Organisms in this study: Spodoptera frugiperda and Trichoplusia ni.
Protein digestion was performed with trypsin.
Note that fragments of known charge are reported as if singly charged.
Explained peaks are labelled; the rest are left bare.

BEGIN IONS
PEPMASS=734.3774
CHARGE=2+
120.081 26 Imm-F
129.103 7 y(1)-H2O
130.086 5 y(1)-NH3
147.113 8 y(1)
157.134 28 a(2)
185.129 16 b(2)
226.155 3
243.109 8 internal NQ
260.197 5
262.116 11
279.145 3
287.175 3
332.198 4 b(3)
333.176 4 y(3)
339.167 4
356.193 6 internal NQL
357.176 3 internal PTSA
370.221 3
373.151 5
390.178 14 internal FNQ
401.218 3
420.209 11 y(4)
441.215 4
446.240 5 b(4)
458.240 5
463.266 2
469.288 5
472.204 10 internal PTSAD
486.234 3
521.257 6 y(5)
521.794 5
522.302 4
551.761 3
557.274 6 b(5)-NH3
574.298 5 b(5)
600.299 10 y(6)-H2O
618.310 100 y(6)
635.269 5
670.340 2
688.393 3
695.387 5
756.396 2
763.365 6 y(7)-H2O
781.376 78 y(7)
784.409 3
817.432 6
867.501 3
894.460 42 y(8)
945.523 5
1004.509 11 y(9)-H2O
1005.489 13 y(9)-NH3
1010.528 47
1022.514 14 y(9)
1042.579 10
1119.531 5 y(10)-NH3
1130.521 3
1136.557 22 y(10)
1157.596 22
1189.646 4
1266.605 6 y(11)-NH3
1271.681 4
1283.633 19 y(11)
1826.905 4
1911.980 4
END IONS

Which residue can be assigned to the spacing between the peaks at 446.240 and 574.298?
Peak-to-peak difference 128.058; matches glutamine (Q), residue mass 128.059.

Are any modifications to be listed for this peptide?
No, none to report.

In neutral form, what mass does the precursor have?
(m/z − 1.00728) × 2 = 1466.740 Da.

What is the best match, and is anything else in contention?
AIFNQLYPTSADK
ID confidence: secure

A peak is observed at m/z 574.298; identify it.
The signal at m/z 574.298 is annotated b(5): the first 5 residues (AIFNQ), charge 1+.